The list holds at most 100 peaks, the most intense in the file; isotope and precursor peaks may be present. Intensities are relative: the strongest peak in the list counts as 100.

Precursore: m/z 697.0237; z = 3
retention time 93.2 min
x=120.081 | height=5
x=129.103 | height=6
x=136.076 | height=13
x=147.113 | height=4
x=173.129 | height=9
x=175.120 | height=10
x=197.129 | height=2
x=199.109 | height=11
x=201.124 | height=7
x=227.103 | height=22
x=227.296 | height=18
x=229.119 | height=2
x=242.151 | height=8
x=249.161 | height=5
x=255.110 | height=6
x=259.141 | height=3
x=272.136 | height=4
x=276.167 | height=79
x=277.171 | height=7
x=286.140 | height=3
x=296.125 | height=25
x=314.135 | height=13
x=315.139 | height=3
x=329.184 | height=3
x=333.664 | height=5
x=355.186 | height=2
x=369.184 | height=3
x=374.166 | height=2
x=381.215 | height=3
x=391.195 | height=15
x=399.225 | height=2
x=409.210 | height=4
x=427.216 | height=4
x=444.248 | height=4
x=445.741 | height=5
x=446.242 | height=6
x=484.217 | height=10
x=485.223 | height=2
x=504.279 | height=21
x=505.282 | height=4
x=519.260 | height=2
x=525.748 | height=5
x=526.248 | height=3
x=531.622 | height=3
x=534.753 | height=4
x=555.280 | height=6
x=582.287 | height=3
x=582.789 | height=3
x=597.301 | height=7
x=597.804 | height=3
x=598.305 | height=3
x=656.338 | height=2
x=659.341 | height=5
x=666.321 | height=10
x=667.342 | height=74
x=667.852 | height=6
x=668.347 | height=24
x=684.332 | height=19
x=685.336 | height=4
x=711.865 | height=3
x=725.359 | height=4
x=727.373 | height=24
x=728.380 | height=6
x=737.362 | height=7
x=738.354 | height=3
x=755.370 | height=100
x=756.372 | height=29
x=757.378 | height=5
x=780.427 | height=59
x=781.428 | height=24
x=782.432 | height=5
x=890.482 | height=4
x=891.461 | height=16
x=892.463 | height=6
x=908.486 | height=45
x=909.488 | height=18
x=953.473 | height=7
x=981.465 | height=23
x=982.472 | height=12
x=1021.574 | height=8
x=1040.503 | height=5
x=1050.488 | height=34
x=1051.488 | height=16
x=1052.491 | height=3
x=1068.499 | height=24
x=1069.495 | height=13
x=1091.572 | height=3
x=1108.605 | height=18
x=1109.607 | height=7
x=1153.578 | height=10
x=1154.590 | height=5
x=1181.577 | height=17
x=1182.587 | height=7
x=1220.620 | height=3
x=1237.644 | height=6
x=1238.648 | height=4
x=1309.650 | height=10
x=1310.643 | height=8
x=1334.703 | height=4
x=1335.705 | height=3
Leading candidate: DRPDLSAPESLQLYLDTR
Assignment confidence: secure
Monoisotopic mass: 2088.0487 Da
Matched intensity: 91%
Precursor neutral mass: 2088.049 Da
Residues the ladder does not order: D1-R2, P3-D4
Peak annotations: 136.076 = immonium Y, 173.129 = LS-CO internal, 175.120 = y1, 199.109 = PE-CO internal, 201.124 = LS internal, 227.103 = PE internal, 229.119 = DL internal, 242.151 = LQ internal, 255.110 = b2-NH3, 259.141 = y2-NH3, 272.136 = b2, 276.167 = y2, 277.171 = y2 M+1, 296.125 = PES-H2O internal, 314.135 = PES internal, 315.139 = PES internal M+1, 329.184 = SLQ internal, 333.664 = b6-H2O++, 374.166 = y3-NH3, 391.195 = y3, 445.741 = y7-H2O++, 446.242 = y7-H2O++ M+1, 484.217 = b4, 485.223 = b4 M+1, 504.279 = y4, 505.282 = y4 M+1, 525.748 = b10-H2O++, 526.248 = b10-H2O++ M+1, 534.753 = b10++, 555.280 = PESLQ internal, 582.287 = b11-H2O++, 582.789 = b11-H2O++ M+1, 597.301 = b5, 598.305 = b5 M+1, 656.338 = a6, 659.341 = y11-NH3++, 666.321 = b6-H2O, 667.342 = y5, 668.347 = y5 M+1, 684.332 = b6, 685.336 = b6 M+1, 711.865 = b13++, 727.373 = a7, 728.380 = a7 M+1, 737.362 = b7-H2O, 755.370 = b7, 756.372 = b7 M+1, 757.378 = b7 M+2, 780.427 = y6, 781.428 = y6 M+1, 782.432 = y6 M+2, 890.482 = y7-H2O, 891.461 = y7-NH3, 892.463 = y7-NH3 M+1, 908.486 = y7, 909.488 = y7 M+1, 953.473 = a9, 981.465 = b9, 982.472 = b9 M+1, 1021.574 = y8, 1040.503 = a10, 1050.488 = b10-H2O, 1051.488 = b10-H2O M+1, 1052.491 = b10-H2O M+2, 1068.499 = b10, 1069.495 = b10 M+1, 1091.572 = y9-NH3, 1108.605 = y9, 1109.607 = y9 M+1, 1181.577 = b11, 1182.587 = b11 M+1, 1220.620 = y10-NH3, 1237.644 = y10, 1238.648 = y10 M+1, 1309.650 = b12, 1310.643 = b12 M+1, 1334.703 = y11, 1335.705 = y11 M+1

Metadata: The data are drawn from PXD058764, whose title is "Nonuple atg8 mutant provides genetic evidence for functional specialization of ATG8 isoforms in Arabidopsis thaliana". The origin of the sample is Arabidopsis thaliana. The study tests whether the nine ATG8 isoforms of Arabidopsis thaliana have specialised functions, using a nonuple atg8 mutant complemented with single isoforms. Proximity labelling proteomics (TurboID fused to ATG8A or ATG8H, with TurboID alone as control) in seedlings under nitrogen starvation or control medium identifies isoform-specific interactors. Recorded for this sample: strain: Col-0; material: seedlings, 7-day-old; extract: streptavidin pull-down of biotinylated proteins, on-bead trypsin digest. The sample was digested using trypsin. Spectra from Orbitrap Exploris 480, fragmentation method HCD.